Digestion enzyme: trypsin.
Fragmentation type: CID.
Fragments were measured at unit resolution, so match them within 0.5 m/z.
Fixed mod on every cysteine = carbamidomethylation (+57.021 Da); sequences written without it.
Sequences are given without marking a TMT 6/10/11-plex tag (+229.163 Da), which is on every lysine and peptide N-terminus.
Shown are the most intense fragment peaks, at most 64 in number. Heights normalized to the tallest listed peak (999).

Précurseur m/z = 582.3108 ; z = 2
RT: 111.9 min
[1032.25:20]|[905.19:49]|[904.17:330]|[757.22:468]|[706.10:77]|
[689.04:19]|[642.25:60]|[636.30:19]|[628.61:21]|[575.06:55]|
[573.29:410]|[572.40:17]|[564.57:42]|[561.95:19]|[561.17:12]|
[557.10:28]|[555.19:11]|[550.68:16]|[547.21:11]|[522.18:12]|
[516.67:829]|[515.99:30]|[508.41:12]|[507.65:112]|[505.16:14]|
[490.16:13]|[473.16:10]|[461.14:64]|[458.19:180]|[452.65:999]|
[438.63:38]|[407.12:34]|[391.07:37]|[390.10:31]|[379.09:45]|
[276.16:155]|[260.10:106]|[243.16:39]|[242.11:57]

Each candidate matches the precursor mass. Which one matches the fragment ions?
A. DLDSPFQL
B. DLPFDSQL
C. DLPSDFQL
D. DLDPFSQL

C, that is, DLPSDFQL.

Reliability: 99%
Interpreted peaks:
242.11	y(2)-H2O
260.10	y(2)
390.10	y(3)-NH3
407.12	y(3)
458.19	b(2)
555.19	b(3)
573.29	prec-H2O^2+
642.25	b(4)
706.10	y(6)
757.22	b(5)
904.17	b(6)
905.19	b(6) isotope